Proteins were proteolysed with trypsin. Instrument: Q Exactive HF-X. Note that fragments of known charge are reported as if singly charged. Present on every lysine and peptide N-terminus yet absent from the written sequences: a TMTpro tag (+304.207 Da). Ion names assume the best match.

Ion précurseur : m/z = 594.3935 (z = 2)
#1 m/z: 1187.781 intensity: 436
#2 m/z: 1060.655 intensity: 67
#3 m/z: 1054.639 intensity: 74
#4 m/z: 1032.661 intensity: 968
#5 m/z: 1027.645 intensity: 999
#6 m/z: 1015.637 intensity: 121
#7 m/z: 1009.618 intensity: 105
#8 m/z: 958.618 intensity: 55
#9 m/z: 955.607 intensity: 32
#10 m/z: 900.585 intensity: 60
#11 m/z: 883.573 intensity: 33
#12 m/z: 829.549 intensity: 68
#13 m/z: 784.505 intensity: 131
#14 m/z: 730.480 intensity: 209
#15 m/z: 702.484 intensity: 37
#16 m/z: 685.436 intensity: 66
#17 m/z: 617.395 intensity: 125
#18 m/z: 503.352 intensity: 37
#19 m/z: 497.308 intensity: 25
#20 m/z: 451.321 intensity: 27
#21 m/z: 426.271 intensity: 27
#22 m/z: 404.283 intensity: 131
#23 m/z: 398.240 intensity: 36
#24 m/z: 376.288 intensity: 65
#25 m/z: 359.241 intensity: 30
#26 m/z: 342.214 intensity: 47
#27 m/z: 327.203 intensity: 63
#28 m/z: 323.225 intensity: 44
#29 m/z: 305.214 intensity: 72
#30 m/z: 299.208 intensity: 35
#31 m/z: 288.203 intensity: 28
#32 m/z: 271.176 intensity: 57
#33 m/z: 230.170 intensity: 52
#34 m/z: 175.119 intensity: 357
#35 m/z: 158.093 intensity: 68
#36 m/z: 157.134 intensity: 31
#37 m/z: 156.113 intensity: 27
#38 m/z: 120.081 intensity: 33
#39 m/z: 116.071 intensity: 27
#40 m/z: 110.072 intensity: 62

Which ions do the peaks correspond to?
158.093: y1-NH3, 175.119: y1, 271.176: y2-NH3, 288.203: y2, 305.214: cleaved tag, 327.203: internal VGGL, 342.214: y3-NH3, 359.241: y3, 376.288: a1, 404.283: b1, 503.352: b2, 617.395: b4, 685.436: y7, 702.484: a5, 730.480: b5, 784.505: y8, 829.549: b6, 900.585: b7, 1187.781: parent

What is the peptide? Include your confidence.
VVGGLVALR (0.99)

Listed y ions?
y1, y2, y3, y7 and y8.

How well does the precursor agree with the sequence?
The calculated m/z equals 594.3934; accordingly, the error equals +0.2 ppm.

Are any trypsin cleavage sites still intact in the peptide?
It has none.

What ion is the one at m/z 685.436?
That peak, m/z 685.436, is y7: the last 7 residues (GGLVALR), charge 1+.